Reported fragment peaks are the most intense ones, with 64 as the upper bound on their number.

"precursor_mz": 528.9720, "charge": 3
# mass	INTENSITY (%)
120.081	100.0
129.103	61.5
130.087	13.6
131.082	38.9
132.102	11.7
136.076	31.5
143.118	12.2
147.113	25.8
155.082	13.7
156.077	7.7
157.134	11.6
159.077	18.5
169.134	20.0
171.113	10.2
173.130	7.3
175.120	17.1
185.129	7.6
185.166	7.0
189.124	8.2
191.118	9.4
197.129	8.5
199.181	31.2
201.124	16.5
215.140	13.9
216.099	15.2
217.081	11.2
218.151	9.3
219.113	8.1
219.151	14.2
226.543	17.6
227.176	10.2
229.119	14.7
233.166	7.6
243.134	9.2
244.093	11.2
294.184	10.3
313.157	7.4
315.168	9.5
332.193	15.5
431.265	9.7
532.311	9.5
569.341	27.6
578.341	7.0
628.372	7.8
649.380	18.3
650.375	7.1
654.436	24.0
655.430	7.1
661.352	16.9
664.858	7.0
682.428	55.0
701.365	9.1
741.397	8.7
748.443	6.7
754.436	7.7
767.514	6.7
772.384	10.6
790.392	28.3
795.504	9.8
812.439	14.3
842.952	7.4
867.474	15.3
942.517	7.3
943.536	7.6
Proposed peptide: ERLGLLIEETVNAK
Match probability: 0.99
Other possibilities: nothing close
Modifications: none
Mass error: +3.7 ppm
Bonds covered: 10 of 13
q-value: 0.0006
From protein: ATPase (Ferpe_0159, H9U9W9)
Organism: Fervidobacterium pennivorans
Measured neutral mass: 1583.894 Da
Residues whose order the peaks leave open: E1-R2, L3-L5
Fragment annotation: 129.103 y1-H2O | 682.428 b6 | 790.392 y7 | 569.341 b5 | 147.113 y1 | 661.352 y6 | 201.124 y2-NH3 | 332.193 y3 | 130.087 y1-NH3 | 772.384 y7-H2O | 795.504 b7 | 431.265 y4 | 532.311 y5 | 315.168 y3-NH3 | 191.118 b3-H2O 2+ | 218.151 y2 | 650.375 y12 2+ | 767.514 a7

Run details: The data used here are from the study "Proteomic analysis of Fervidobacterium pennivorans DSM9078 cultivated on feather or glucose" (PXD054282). Origin (species): Fervidobacterium pennivorans DSM 9078. The enzyme used for digestion was trypsin. Source instrument: Orbitrap Exploris 480.